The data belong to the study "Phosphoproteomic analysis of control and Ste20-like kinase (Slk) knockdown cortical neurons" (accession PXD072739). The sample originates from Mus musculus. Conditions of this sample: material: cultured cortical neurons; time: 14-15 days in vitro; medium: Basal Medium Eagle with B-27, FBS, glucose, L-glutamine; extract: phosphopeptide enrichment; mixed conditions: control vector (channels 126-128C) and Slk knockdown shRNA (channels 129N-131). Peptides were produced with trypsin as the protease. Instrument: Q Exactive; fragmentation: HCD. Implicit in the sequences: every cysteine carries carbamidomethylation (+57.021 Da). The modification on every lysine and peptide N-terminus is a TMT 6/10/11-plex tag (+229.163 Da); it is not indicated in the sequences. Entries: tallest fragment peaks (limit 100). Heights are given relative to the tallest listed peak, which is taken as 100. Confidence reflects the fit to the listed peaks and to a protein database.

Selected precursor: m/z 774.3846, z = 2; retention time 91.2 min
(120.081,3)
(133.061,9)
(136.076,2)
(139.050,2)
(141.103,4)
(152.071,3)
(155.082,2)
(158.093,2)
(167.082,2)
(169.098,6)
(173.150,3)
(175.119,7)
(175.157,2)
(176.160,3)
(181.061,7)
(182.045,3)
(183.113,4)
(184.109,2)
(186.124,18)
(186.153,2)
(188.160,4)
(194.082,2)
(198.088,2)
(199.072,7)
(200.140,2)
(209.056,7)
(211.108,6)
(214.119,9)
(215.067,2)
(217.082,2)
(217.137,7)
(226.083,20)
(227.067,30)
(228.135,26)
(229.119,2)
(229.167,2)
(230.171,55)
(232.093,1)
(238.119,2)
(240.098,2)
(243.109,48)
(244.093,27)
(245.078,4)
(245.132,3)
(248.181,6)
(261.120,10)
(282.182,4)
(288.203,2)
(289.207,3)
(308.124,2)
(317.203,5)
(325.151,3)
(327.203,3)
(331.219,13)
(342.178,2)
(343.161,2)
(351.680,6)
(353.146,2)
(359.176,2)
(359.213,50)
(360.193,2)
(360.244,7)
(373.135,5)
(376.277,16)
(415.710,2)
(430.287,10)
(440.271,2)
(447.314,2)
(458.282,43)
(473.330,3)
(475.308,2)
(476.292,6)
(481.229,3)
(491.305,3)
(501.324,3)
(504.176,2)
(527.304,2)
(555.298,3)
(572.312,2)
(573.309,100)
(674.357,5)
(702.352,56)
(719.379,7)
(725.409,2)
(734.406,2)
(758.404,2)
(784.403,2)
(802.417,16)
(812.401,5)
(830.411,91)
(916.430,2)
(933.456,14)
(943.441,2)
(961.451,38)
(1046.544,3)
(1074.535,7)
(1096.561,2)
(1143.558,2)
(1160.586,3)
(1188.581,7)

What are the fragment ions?
y1 +N = 133.061; y2 +Q = 261.120; b1 +E = 359.213; b2 +V = 458.282; b3 +D = 573.309; b4 +E = 702.352; b5 +Q = 830.411; b6 +M = 961.451; b7 +L = 1074.535; b8 +N = 1188.581; y2-H2O = 243.109; y2-NH3 = 244.093; y3-H2O = 342.178; y3-NH3 = 343.161; b2-H2O = 440.271; b3-H2O = 555.298; b5-H2O = 812.401; b6-H2O = 943.441; a1 = 331.219; a2 = 430.287; a4 = 674.357; a5 = 802.417; a6 = 933.456; a7 = 1046.544; a8 = 1160.586; internal NV-CO = 186.124; internal LN-CO = 200.140; internal NV = 214.119; internal DE-CO = 217.082; internal ML-CO = 217.137; internal DE-H2O = 227.067; internal LN = 228.135; internal DE = 245.078; internal ML = 245.132; internal LNV = 327.203; internal MLN = 359.176; internal DEQ = 373.135; internal DEQM = 504.176; whole tag = 230.171

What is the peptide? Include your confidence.
EVDEQMLNVQN
How sure: very strong, 99%
Alternative assignments: none

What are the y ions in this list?
y1 and y2.

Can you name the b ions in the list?
b1, b2, b3, b4, b5, b6, b7 and b8.